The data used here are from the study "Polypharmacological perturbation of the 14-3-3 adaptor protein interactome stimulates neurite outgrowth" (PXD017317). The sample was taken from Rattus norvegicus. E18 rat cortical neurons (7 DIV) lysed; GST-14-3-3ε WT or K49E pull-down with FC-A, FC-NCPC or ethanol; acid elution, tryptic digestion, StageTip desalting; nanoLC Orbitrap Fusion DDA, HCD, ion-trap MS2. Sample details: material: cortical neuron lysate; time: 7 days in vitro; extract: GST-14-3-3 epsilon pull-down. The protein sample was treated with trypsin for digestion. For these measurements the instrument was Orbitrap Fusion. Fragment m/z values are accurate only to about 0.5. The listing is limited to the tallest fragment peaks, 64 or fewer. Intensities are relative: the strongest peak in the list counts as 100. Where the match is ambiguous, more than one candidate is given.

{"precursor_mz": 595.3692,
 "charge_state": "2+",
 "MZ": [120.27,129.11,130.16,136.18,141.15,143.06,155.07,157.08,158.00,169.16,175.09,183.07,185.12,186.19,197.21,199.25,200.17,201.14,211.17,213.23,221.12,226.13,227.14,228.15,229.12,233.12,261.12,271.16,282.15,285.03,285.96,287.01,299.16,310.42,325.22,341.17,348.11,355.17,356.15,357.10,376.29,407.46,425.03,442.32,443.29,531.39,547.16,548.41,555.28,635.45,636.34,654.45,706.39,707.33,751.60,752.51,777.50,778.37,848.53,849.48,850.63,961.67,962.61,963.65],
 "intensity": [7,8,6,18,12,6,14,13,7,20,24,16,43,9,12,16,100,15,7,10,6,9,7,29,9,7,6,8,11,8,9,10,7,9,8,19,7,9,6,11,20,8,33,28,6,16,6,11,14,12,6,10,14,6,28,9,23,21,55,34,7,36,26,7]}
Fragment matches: 175.09 y1, 442.32 y4, 555.28 y5, 654.45 y6, 751.60 y7, 376.29 y7++, 848.53 y8, 425.03 y8++, 213.23 b2, 635.45 b6, 157.08 y1-H2O, 228.15 y2-H2O, 185.12 a2, 443.29 y4 isotope, 636.34 b6 isotope, 752.51 y7 isotope, 849.48 y8 isotope
Call: LVEPPVLPVAR
ID confidence: 0.99
Next best: none in contention
Modifications: none
Theoretical neutral mass: 1188.7230 Da
Error: +0.7 ppm
Bond coverage: 7 of 10
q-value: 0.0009
Organism: Rattus norvegicus
Precursor neutral mass: 1188.724 Da
Residues the ladder does not order: L1-V2, P8-A10